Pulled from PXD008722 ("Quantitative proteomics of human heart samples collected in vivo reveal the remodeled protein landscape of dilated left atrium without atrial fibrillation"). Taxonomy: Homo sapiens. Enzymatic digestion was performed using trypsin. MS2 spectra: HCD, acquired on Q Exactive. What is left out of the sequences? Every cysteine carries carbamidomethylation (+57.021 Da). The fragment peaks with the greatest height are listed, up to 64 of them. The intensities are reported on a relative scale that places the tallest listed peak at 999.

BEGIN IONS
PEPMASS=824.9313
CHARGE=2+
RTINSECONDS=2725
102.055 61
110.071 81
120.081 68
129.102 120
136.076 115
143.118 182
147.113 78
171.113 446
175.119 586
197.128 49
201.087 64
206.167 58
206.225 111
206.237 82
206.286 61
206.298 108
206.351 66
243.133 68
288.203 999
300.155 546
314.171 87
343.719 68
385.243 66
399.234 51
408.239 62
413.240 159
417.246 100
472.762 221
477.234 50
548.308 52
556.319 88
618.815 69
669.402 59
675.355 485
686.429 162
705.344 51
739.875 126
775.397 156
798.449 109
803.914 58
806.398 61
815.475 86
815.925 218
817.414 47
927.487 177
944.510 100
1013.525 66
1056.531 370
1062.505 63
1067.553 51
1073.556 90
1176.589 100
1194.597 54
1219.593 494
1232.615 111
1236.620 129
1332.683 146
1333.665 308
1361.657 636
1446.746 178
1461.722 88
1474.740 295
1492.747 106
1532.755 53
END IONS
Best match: VAELYEEELRELR
Confidence: 99%
Molecular formula: C72H117N19O25
Calculated monoisotopic mass: 1647.8468 Da
Precursor mass error: +0.8 ppm
Intensity explained: 84%
Cleavages seen: 11 of 12
Source protein: Desmin (DES, P17661)
Location: 151-163
Protein's organism: Homo sapiens
Order taken from the database: L9-R10
Matched peaks: 102.055: imm E, 136.076: imm Y, 143.118: a2, 171.113: b2, 175.119: y1, 201.087: internal AE, 243.133: internal EL, 288.203: y2, 300.155: b3, 314.171: internal AEL, 385.243: a4, 399.234: y3-H2O, 408.239: y6++, 413.240: b4, 417.246: y3, 472.762: y7++, 477.234: internal AELY, 556.319: y4-NH3, 618.815: y9++, 669.402: y5-NH3, 675.355: y10++, 686.429: y5, 705.344: b6, 739.875: y11++, 775.397: y12++, 798.449: y6-NH3, 815.475: y6, 815.925: prec-H2O++, 927.487: y7-NH3, 944.510: y7, 1056.531: y8-NH3, 1073.556: y8, 1219.593: y9-NH3, 1232.615: b10, 1236.620: y9, 1332.683: y10-NH3, 1333.665: a11, 1361.657: b11, 1446.746: a12, 1461.722: y11-NH3, 1474.740: b12, 1532.755: y12-NH3